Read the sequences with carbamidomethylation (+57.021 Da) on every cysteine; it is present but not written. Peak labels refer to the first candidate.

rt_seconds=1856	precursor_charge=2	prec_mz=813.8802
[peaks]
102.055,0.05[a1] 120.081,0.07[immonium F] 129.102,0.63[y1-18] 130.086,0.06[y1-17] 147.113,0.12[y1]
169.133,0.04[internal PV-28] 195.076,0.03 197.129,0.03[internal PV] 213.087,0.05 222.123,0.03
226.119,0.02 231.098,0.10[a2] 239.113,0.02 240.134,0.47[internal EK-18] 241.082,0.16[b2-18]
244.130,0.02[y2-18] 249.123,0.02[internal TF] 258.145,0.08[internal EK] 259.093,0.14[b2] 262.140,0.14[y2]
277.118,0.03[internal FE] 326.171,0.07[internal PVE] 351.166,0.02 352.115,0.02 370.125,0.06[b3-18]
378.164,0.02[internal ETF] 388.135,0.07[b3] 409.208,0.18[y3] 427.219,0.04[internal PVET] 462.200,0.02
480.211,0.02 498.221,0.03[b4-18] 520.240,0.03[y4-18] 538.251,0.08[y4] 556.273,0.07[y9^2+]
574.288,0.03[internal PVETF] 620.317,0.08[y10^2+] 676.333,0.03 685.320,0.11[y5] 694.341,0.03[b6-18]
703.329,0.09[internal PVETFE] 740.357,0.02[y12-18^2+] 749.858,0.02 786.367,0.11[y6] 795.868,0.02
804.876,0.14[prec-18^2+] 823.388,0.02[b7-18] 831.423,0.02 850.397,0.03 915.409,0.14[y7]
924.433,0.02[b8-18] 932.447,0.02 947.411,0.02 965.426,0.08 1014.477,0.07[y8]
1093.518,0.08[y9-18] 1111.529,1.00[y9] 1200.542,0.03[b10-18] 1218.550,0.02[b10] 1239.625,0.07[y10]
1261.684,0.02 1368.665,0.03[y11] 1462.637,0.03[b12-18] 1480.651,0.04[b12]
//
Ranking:
1. EEEKPVETFEFDK, 0.99
Calculated monoisotopic mass: 1625.7461 Da | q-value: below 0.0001 | Precursor neutral mass: 1625.746 Da

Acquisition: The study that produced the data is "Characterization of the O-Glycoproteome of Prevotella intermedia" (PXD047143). Sample: Prevotella intermedia ATCC 25611 = DSM 20706. Sample conditions: strain: ATCC 25611. Cleaved with trypsin. Acquisition instrument: Orbitrap Fusion Lumos.